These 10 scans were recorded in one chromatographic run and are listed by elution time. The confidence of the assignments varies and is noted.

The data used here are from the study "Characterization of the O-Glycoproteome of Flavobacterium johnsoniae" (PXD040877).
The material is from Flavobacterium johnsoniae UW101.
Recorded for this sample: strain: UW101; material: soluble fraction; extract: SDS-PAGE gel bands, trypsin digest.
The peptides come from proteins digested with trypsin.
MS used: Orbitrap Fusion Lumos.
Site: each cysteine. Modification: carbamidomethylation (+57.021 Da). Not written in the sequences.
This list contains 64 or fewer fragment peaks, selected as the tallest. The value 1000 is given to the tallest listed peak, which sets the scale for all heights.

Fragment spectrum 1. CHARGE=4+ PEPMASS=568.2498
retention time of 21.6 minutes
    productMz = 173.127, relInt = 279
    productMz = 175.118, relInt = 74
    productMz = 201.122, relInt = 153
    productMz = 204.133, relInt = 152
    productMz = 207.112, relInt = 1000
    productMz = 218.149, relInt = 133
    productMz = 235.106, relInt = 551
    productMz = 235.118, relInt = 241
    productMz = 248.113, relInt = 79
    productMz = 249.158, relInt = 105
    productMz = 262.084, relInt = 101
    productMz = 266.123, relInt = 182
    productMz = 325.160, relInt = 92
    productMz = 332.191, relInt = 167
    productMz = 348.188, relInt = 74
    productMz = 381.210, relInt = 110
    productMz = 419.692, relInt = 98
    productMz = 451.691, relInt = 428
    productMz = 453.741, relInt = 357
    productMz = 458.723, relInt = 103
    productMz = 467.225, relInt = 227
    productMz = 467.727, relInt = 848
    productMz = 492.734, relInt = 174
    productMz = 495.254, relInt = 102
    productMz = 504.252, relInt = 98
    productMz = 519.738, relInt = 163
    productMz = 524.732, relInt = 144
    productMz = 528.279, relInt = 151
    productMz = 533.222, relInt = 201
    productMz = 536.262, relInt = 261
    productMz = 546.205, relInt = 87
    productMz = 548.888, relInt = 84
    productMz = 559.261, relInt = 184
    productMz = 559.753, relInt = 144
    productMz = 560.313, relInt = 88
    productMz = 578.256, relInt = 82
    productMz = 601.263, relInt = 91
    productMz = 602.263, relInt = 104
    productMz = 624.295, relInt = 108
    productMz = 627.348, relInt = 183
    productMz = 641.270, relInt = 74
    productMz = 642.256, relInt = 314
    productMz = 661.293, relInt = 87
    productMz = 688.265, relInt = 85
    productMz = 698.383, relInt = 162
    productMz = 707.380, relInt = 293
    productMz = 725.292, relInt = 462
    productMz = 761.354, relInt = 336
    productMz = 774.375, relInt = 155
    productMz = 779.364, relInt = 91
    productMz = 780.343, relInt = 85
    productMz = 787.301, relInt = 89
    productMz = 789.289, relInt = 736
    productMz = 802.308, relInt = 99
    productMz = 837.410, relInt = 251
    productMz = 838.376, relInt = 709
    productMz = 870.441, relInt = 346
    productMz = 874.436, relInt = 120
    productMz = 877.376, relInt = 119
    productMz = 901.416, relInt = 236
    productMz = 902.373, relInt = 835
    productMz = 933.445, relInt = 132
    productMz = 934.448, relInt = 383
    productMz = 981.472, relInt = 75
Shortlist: {"GGTHGYDNENKDM[Oxidation]HAVFYAK": "very likely"}
Modifications: oxidation on M13; Calculated mass: 2268.9858 Da; Intensity explained: 8%
Peak assignments: 201.12 y2-NH3; 218.15 y2; 381.21 y3; 528.28 y4; 627.35 y5; 688.27 b7; 698.38 y6; 802.31 b8

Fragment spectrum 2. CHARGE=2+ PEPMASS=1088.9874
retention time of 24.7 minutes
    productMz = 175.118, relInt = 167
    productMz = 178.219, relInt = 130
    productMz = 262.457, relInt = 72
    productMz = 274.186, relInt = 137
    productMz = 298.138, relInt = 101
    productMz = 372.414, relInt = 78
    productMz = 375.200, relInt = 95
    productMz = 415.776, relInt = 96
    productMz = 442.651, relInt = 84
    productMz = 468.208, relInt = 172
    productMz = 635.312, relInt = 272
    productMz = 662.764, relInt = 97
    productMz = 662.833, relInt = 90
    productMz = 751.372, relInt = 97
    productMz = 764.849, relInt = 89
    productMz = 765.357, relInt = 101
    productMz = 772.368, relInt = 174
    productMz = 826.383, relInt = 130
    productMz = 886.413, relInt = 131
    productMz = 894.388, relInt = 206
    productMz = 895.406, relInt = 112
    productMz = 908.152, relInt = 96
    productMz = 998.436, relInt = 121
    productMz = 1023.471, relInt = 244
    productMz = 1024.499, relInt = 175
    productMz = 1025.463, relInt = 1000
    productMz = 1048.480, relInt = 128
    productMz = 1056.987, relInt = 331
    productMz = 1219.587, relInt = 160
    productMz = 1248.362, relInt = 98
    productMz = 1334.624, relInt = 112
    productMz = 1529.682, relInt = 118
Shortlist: {"[Gln->pyro-Glu]-QVSSTVGHDLM[Oxidation]HNHPYAER": "very likely"}
Modifications: cyclisation to pyroglutamate on the N-terminus and oxidation on M11; Calculated mass: 2175.9756 Da; Intensity explained: 42%
Peak assignments: 175.12 y1; 298.14 b3; 375.20 y3; 468.21 b5-H2O; 635.31 y5; 772.37 y6; 886.41 y7; 894.39 b9; 1023.47 y8; 1056.99 precursor-CH4SO++; 1219.59 y10-CH4SO; 1334.62 y11-CH4SO

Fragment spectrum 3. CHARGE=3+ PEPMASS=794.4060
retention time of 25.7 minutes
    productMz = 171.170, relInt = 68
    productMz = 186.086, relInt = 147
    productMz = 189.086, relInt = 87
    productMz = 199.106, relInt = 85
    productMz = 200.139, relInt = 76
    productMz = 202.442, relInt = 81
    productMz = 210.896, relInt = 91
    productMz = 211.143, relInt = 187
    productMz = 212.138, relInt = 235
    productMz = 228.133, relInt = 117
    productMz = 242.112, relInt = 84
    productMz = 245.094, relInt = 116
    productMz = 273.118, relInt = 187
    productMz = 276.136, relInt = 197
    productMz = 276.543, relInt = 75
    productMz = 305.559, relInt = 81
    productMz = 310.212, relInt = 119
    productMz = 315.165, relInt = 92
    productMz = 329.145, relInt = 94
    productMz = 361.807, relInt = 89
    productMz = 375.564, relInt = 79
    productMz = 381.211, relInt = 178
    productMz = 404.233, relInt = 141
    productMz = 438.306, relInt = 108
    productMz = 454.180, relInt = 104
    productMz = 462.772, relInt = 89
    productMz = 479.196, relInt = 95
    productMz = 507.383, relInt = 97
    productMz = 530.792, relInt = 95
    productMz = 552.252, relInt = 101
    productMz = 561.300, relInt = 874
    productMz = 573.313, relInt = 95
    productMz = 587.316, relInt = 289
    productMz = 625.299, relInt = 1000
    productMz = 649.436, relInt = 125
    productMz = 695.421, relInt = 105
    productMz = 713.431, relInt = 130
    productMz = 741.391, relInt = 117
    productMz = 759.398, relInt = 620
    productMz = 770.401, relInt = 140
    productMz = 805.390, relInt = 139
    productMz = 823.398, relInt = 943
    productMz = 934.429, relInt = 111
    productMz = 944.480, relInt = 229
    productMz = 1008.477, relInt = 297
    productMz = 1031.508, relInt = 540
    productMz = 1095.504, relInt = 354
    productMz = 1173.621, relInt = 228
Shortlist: {"M[Oxidation]KKPLVSTSANISGQPTPM[Oxidation]SFK": "very likely"}
Modifications: oxidation on M1 and oxidation on M19; Calculated mass: 2380.2131 Da; Intensity explained: 84%
Peak assignments: 186.09 internal AN; 189.09 internal ST; 199.11 internal PT; 200.14 internal NI-CO; 211.14 internal PL; 212.14 b2-CH4SO; 228.13 internal NI; 245.09 internal PM[Oxidation]; 273.12 internal SAN; 276.14 b2; 310.21 internal PLV; 315.17 internal NIS; 381.21 y3; 404.23 b3; 438.31 internal KPLV; 479.20 internal PM[Oxidation]SF; 561.30 y5-CH4SO; 587.32 b11++; 625.30 y5; 649.44 b6-CH4SO; 695.42 b6-H2O; 713.43 b6; 759.40 y7-CH4SO; 805.39 y7-H2O; 823.40 y7; 934.43 y8-NH3; 944.48 y9-CH4SO; 1008.48 y9; 1031.51 y10-CH4SO; 1095.50 y10; 1173.62 b11

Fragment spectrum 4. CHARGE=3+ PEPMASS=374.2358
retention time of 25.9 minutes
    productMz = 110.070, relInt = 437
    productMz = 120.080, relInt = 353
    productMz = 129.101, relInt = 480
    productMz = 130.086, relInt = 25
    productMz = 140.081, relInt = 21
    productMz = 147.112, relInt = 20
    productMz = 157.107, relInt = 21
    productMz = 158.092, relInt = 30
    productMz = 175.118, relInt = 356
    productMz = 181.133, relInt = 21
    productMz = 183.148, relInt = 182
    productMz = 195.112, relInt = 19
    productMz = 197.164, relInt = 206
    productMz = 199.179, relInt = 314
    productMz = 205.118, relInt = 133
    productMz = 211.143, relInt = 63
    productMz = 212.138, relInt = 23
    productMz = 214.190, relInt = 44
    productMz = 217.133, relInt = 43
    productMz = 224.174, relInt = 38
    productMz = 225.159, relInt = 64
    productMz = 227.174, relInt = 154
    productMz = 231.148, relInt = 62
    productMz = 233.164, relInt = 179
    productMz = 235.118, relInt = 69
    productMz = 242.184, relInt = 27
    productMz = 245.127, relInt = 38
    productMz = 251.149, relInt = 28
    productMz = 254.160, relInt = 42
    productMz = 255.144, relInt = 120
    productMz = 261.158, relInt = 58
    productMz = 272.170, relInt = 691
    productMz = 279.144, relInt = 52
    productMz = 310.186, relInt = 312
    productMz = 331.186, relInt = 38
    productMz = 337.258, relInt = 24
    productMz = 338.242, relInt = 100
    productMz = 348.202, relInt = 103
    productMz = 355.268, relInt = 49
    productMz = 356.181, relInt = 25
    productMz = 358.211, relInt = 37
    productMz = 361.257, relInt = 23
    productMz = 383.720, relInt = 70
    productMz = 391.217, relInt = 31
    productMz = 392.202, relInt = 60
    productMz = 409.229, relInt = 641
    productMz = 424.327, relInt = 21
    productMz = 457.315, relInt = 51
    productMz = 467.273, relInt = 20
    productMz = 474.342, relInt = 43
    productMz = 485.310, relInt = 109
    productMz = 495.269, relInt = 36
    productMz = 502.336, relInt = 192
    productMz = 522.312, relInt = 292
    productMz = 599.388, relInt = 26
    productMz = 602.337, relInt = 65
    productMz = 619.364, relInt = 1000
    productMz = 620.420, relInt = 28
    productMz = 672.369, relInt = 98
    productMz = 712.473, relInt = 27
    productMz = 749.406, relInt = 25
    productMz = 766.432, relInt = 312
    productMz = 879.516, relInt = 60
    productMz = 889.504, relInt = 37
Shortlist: {"KIIFPIHPR": "near certain"}
Modifications: none; Calculated mass: 1119.6917 Da; Intensity explained: 85%
Peak assignments: 110.07 H immonium; 120.08 F immonium; 157.11 y1-H2O; 158.09 y1-NH3; 175.12 y1; 183.15 internal PI-CO; 199.18 internal II-CO; 205.12 y3++; 211.14 internal PI; 214.19 a2; 217.13 internal FP-CO; 224.17 b2-H2O; 225.16 b2-NH3; 227.17 internal II; 233.16 internal IF-CO; 235.12 internal HP; 242.18 b2; 245.13 internal FP; 251.15 internal IH; 254.16 y2-H2O; 255.14 y2-NH3; 261.16 internal IF; 272.17 y2; 310.19 y5++; 337.26 b3-H2O; 338.24 b3-NH3; 348.20 internal PIH; 355.27 b3; 358.21 internal IFP; 383.72 y6++; 391.22 y3-H2O; 392.20 y3-NH3; 409.23 y3; 474.34 a4; 485.31 b4-NH3; 495.27 internal FPIH; 502.34 b4; 522.31 y4; 599.39 b5; 602.34 y5-NH3; 619.36 y5; 712.47 b6; 749.41 y6-NH3; 766.43 y6; 879.52 y7

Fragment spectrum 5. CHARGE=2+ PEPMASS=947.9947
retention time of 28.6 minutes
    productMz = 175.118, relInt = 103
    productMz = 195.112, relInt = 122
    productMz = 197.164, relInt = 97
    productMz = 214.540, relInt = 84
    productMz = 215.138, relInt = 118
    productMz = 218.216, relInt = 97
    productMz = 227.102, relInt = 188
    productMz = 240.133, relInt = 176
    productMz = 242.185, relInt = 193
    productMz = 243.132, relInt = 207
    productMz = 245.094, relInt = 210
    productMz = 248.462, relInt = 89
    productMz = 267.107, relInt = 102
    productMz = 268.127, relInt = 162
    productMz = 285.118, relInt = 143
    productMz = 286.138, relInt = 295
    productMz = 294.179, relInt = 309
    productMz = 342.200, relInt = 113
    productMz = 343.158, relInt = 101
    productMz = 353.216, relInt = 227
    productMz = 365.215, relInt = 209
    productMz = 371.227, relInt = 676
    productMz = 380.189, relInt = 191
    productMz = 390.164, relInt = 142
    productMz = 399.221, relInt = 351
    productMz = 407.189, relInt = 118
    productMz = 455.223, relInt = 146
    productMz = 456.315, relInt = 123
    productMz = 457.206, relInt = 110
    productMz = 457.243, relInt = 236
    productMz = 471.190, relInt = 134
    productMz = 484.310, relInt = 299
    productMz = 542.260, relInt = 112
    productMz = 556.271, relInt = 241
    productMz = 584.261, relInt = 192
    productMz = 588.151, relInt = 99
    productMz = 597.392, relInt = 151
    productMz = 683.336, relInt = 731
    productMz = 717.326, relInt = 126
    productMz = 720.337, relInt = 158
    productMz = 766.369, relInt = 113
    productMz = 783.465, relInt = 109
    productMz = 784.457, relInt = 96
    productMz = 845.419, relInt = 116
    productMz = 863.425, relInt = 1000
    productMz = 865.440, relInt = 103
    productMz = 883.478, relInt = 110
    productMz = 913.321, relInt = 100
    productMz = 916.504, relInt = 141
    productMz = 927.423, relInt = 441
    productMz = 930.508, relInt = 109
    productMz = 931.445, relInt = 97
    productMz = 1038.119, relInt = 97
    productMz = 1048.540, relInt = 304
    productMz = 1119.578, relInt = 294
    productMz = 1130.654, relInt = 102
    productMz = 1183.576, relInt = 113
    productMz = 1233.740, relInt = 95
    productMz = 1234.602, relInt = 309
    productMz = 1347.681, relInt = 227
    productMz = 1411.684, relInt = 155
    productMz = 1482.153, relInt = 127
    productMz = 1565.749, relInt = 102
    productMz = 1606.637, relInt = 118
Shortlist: {"IKELLDAGKPM[Oxidation]PEYFK": "near certain"}
Modifications: oxidation on M11; Calculated mass: 1893.9910 Da; Intensity explained: 51%
Peak assignments: 242.19 b2; 294.18 y2; 342.20 internal LLD; 353.22 b3-H2O; 371.23 b3; 390.16 internal PEY; 456.32 a4; 457.24 y3; 471.19 internal PM[Oxidation]PE; 484.31 b4; 597.39 b5; 683.34 y5; 766.37 y6-CH4SO; 863.43 y7-CH4SO; 927.42 y7; 1048.54 y9-CH4SO; 1119.58 y10-CH4SO; 1183.58 y10; 1234.60 y11-CH4SO; 1347.68 y12-CH4SO; 1411.68 y12

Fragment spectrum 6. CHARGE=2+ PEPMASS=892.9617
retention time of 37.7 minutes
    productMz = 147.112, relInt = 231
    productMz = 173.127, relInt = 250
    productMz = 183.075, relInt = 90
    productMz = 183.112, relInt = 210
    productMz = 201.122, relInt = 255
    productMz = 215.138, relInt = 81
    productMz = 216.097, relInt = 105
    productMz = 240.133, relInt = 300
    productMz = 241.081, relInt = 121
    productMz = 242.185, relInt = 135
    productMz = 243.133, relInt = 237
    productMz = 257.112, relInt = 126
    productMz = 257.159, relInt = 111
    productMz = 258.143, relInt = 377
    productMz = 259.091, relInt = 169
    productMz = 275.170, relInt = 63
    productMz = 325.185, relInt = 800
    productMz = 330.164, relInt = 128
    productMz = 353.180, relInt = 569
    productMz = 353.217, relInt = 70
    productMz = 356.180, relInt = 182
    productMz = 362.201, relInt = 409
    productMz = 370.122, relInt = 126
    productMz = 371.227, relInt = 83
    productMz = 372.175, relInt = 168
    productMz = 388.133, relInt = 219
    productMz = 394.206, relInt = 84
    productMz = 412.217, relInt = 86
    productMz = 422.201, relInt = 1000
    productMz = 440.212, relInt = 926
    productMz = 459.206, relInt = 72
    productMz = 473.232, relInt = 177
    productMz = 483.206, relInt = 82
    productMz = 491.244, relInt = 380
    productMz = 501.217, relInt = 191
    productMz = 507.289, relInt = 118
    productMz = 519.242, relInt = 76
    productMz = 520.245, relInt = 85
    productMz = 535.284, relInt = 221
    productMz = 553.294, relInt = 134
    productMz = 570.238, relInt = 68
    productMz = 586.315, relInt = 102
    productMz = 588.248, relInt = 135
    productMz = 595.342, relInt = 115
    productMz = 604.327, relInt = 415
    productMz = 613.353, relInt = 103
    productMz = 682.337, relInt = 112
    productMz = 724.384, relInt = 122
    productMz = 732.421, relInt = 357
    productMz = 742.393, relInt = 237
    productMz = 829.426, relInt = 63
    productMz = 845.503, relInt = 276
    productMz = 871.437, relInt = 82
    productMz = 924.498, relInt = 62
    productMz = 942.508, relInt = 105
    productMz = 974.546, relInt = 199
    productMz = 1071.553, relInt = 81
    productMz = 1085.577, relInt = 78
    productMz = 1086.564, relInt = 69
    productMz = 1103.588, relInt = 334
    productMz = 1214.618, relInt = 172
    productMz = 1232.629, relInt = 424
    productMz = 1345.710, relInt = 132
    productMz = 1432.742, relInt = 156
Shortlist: {"[Gln->pyro-Glu]-QAGLSLEEELKIESQK": "near certain"}
Modifications: cyclisation to pyroglutamate on the N-terminus; Calculated mass: 1783.9204 Da; Intensity explained: 83%
Peak assignments: 147.11 y1; 173.13 internal LS-CO; 183.08 b2; 183.11 internal LS-H2O; 201.12 internal LS; 215.14 internal LE-CO; 216.10 internal SQ; 241.08 internal EE-H2O; 242.19 internal LK; 243.13 internal LE; 257.16 y2-H2O; 258.14 y2-NH3; 259.09 internal EE; 275.17 y2; 325.19 a4; 330.16 internal SLE; 353.18 b4; 353.22 internal ELK-H2O; 362.20 y3; 370.12 internal EEE-H2O; 371.23 internal ELK; 372.18 internal LEE; 388.13 internal EEE; 412.22 a5; 422.20 b5-H2O; 440.21 b5; 459.21 internal SLEE; 473.23 y4-H2O; 491.24 y4; 501.22 internal LEEE; 535.28 b6-H2O; 553.29 b6; 586.32 y5-H2O; 604.33 y5; 682.34 b7; 732.42 y6; 845.50 y7; 974.55 y8; 1085.58 y9-H2O; 1086.56 y9-NH3; 1103.59 y9; 1214.62 y10-H2O; 1232.63 y10; 1345.71 y11; 1432.74 y12

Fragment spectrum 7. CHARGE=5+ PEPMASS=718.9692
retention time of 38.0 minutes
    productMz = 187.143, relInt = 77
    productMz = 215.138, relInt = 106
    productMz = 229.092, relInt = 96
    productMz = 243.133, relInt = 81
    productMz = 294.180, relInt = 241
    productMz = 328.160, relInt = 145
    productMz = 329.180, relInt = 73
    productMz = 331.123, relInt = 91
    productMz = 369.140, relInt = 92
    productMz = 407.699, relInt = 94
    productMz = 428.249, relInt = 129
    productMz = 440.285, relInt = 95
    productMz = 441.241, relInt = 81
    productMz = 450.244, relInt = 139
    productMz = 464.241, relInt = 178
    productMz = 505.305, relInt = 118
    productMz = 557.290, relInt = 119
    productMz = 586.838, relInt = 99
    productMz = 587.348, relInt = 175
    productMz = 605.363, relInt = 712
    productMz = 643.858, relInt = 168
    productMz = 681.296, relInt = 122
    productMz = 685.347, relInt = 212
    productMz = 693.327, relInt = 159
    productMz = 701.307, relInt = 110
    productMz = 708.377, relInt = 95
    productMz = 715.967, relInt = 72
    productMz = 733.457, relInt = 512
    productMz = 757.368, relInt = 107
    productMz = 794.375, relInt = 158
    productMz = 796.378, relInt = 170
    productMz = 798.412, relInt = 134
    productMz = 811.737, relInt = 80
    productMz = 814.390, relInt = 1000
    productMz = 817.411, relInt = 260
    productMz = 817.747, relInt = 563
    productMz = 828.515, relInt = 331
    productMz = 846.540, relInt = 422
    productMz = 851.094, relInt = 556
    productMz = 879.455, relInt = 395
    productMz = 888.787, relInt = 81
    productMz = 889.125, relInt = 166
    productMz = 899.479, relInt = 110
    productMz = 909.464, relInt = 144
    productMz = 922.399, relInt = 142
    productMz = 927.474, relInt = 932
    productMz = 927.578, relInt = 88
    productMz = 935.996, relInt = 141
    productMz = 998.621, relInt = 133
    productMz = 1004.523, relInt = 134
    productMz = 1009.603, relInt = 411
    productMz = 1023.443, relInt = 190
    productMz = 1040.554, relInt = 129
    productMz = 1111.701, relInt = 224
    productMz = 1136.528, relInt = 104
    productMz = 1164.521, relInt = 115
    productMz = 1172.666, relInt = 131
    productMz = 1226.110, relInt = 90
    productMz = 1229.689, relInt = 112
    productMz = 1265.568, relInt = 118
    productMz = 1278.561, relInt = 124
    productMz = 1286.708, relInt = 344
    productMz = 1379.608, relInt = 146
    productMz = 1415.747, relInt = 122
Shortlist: {"LGKEEGAELLTGGDVNHLGGDLEGGYYIKPTLFK": "near certain"}
Modifications: none; Calculated mass: 3589.8304 Da; Intensity explained: 76%
Peak assignments: 187.14 internal LT-CO; 215.14 internal LT; 243.13 internal EL; 294.18 y2; 329.18 internal LTGG; 331.12 internal TGGD; 407.70 b8++; 428.25 b4; 440.29 internal IKPT; 464.24 b9++; 505.31 y8++; 557.29 b5; 586.84 y9++; 587.35 y5-H2O; 605.36 y5; 643.86 y11++; 685.35 b7; 708.38 y12++; 733.46 y6; 796.38 b8-H2O; 798.41 y22+++; 814.39 b8; 817.41 y23+++; 817.75 y23+++ isotope; 846.54 y7; 851.09 y24+++; 879.46 y16++; 888.79 y25+++; 889.13 y25+++ isotope; 899.48 a9; 909.46 b9-H2O; 927.47 b9; 936.00 y17++; 1004.52 y18++; 1009.60 y8; 1040.55 b10; 1172.67 y9; 1229.69 y10; 1286.71 y11; 1415.75 y12

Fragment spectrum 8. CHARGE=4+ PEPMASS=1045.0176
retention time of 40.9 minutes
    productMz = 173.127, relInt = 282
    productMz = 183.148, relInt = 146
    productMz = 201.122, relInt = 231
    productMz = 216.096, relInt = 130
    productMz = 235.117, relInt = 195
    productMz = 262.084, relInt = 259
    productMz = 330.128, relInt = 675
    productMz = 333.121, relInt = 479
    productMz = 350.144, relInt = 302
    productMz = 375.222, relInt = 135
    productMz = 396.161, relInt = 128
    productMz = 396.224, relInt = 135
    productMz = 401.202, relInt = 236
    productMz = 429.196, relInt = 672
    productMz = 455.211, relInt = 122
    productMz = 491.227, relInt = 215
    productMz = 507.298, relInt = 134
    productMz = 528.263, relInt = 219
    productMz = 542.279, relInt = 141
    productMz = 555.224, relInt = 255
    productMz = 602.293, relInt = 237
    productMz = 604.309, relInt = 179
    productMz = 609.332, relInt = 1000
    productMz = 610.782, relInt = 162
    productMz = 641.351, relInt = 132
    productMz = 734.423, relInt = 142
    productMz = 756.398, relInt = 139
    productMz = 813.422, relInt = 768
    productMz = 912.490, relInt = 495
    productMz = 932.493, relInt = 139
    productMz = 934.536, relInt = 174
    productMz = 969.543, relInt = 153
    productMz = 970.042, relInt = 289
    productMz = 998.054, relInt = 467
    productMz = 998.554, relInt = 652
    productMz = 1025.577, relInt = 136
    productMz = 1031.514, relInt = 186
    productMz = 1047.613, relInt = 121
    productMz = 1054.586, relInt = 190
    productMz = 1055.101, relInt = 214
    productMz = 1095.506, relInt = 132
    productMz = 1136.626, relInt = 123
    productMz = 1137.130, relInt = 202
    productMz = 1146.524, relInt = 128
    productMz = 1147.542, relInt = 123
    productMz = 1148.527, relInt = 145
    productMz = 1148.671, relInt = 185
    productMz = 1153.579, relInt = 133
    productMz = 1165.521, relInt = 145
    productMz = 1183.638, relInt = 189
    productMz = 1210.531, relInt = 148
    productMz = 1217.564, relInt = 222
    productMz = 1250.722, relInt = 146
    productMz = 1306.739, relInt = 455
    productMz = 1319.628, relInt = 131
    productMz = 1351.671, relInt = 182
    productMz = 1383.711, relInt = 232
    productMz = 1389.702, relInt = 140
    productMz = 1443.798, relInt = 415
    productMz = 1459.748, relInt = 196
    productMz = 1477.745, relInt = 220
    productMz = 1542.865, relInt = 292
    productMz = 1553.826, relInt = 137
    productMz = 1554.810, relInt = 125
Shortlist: {"M[Oxidation]NALGVSQYGQMTAGSYMYIGPQGIVHGTTITVLNGFRK": "very likely"}
Modifications: oxidation on M1; Calculated mass: 4176.0595 Da; Intensity explained: 32%
Peak assignments: 216.10 internal AGS; 262.08 b2; 333.12 b3; 396.22 internal IGPQ; 507.30 y4; 602.29 b6; 734.42 y6; 934.54 y8; 969.54 y18++; 970.04 y18++ isotope; 998.05 y19++; 998.55 y19++ isotope; 1054.59 y20++; 1148.67 y10; 1165.52 b11; 1306.74 y12; 1443.80 y13; 1542.87 y14

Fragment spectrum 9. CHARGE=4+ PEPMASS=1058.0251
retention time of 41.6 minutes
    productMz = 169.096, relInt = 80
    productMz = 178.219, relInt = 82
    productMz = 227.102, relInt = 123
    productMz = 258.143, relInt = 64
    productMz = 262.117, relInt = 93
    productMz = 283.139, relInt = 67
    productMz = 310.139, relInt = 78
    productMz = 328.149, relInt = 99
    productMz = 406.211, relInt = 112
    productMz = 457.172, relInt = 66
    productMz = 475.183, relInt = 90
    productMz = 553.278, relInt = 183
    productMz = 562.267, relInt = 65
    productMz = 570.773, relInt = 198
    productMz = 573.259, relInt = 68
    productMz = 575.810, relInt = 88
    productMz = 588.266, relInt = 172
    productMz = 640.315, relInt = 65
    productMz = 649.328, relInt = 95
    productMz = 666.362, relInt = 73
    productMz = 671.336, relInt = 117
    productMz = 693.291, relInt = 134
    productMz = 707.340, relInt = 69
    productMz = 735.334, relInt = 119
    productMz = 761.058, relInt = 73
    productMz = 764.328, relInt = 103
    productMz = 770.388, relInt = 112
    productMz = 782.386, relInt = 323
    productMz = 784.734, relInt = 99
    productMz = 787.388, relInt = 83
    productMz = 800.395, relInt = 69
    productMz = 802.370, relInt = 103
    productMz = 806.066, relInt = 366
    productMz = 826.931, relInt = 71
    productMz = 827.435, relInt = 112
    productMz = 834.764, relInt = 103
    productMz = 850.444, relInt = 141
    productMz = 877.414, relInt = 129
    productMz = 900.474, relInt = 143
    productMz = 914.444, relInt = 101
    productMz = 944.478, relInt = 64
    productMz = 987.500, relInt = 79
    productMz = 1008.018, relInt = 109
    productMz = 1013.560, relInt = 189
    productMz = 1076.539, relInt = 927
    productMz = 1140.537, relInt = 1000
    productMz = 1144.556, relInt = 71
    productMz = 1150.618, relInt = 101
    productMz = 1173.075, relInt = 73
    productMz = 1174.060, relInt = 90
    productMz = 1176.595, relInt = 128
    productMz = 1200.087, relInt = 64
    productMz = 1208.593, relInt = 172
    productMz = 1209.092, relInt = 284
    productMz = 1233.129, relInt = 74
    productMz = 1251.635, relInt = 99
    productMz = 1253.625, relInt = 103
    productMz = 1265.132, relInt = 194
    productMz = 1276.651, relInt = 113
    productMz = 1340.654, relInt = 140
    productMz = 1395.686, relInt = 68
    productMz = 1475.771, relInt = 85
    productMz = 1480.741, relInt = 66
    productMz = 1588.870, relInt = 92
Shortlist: {"KNNSEITILHM[Oxidation]LELPHQTNDAIFGGVSIPETM[Oxidation]LFMQK": "near certain"}
Modifications: oxidation on M11 and oxidation on M32; Calculated mass: 4228.1007 Da; Intensity explained: 78%
Peak assignments: 227.10 internal PE; 258.14 y2-NH3; 262.12 internal FGG; 310.14 internal PET-H2O; 328.15 internal PET; 406.21 y3; 475.18 internal PETM[Oxidation]; 553.28 y4; 570.77 y9++; 573.26 b5; 575.81 b10++; 588.27 internal PETM[Oxidation]L; 649.33 b11++; 666.36 y5; 693.29 internal PHQTND; 735.33 internal PETM[Oxidation]LF; 770.39 b13++; 782.39 b20+++; 787.39 b7; 806.07 b21+++; 826.93 b14++; 827.44 b14++ isotope; 850.44 y7-CH4SO; 900.47 b8; 914.44 y7; 1008.02 b17++; 1013.56 b9; 1076.54 y9-CH4SO; 1140.54 y9; 1150.62 b10; 1173.08 b20++; 1200.09 b21-NH3++; 1208.59 b21++; 1209.09 b21++ isotope; 1253.63 y10; 1265.13 b22++; 1276.65 y11-CH4SO; 1340.65 y11; 1395.69 b25++; 1475.77 b13-CH4SO; 1588.87 b14-CH4SO

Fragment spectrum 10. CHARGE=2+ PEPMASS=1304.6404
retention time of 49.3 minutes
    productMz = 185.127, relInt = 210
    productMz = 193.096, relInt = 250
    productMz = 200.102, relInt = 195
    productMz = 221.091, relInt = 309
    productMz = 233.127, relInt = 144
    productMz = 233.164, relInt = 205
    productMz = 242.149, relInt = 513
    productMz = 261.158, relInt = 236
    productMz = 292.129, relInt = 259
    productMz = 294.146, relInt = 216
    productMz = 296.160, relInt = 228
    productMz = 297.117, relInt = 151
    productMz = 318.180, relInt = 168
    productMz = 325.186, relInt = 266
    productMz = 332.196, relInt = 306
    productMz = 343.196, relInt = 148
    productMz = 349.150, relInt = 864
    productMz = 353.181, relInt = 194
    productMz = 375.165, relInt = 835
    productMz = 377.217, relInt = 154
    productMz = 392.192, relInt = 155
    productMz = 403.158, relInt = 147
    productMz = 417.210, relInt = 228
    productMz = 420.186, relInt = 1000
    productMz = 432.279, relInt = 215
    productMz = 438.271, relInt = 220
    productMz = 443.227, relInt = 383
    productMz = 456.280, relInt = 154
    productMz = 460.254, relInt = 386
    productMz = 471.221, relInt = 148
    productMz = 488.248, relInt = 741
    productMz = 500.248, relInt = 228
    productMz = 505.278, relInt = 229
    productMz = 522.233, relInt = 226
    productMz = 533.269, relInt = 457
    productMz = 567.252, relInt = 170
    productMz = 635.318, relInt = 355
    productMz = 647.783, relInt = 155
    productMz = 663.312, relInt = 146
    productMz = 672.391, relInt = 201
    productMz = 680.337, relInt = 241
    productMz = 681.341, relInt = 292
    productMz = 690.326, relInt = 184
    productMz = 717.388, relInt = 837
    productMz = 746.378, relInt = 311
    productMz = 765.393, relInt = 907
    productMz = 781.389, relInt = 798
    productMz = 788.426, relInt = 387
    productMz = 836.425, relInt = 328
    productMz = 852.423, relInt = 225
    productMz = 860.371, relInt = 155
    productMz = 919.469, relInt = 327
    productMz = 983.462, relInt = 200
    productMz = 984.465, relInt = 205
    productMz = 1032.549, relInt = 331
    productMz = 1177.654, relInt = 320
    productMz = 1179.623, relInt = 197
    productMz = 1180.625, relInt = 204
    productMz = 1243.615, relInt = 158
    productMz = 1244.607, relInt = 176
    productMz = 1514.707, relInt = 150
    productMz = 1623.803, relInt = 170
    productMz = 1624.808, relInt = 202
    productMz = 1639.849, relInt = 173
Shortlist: {"GYQALFLQGGASTAFLM[Oxidation]APYNLMK": "toss-up", "GYQALFLQGGASTAFLMAPYNLM[Oxidation]K": "long shot"}
The site of the modification is ambiguous.
Peak assignments under the best match: 193.10 a2; 221.09 b2; 332.20 internal ALF; 349.15 b3; 375.17 internal PYN; 392.19 a4; 403.16 b4-NH3; 420.19 b4; 460.25 internal QALF; 488.25 y4-NH3; 505.28 y4; 522.23 internal YNLM; 533.27 b5; 663.31 b6-NH3; 680.34 b6; 765.39 y6; 836.43 y7; 919.47 y8-CH4SO; 983.46 y8; 984.47 y8 isotope; 1032.55 y9-CH4SO; 1179.62 y10-CH4SO; 1180.63 y10-CH4SO isotope; 1243.62 y10; 1623.80 y16-CH4SO; 1624.81 y16-CH4SO isotope